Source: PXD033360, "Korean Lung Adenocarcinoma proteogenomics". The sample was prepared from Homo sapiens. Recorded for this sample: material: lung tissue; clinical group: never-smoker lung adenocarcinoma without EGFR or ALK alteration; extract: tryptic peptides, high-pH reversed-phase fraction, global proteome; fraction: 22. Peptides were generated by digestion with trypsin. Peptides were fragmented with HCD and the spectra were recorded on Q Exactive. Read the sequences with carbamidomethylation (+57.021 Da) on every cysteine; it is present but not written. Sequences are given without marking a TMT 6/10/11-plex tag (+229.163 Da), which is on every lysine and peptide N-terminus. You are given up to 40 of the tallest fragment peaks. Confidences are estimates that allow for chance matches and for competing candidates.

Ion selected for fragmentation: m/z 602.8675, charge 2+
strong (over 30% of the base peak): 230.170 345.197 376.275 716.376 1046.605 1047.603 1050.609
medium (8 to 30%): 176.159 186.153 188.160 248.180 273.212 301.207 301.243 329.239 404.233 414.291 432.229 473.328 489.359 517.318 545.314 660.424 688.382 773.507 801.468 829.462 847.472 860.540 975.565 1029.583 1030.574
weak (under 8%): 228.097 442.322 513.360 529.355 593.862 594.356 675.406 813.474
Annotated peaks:
  376.275 y1+ +K
  489.359 y2+ +L
  660.424 y4+ +GN
  773.507 y5+ +L
  860.540 y6+ +S
  345.197 b1+ +D
  432.229 b2+ +S
  545.314 b3+ +L
  716.376 b5+ +GN
  829.462 b6+ +L
  404.233 a2+
  517.318 a3+
  688.382 a5+
  801.468 a6+
  593.862 precursor-H2O++
  594.356 precursor-NH3++
  230.170 tag ion
Ranked matches:
* DSLGNLK	very high
Monoisotopic mass: 1203.7229 Da; Mass error: -2.0 ppm; Matched intensity: 55%; Bond coverage: 5 of 6; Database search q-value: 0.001; Observed mass: 1203.720 Da; Residues the ladder does not order: G4-N5